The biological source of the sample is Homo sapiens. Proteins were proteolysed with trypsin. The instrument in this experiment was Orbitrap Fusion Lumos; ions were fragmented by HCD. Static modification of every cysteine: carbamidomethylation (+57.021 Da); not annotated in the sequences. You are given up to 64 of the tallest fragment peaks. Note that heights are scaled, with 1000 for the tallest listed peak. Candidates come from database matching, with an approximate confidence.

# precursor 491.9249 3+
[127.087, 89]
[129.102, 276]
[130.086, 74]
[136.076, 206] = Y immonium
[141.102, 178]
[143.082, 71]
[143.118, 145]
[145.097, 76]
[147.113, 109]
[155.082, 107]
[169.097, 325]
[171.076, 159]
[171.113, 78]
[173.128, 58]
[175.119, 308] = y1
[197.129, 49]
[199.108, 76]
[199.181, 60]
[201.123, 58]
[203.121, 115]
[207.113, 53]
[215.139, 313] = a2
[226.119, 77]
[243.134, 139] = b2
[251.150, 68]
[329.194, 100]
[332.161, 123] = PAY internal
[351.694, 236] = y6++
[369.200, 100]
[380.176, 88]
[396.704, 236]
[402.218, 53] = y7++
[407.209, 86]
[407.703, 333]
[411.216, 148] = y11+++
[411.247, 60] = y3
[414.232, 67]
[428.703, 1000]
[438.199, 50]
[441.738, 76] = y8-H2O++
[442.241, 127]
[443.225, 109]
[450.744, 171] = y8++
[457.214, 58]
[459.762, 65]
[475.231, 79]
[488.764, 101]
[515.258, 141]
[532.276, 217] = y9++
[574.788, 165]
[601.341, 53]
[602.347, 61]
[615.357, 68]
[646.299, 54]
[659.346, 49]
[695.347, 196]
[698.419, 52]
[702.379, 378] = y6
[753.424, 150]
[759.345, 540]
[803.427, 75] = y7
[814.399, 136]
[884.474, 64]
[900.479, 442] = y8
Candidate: LEPAYPTPGHVHR (firm, 99%)
Modifications: none | Chemical formula: C67H100N20O18 | Calculated mass: 1472.7524 Da | Precursor error: +0.3 ppm | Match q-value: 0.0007 | Protein match: Laminin subunit alpha-5 (LAMA5, O15230) | Location: 1747-1759 | Measured neutral mass: 1472.753 Da | Residues the ladder does not order: L1-E2, P3-A4, P8-H10, V11-H12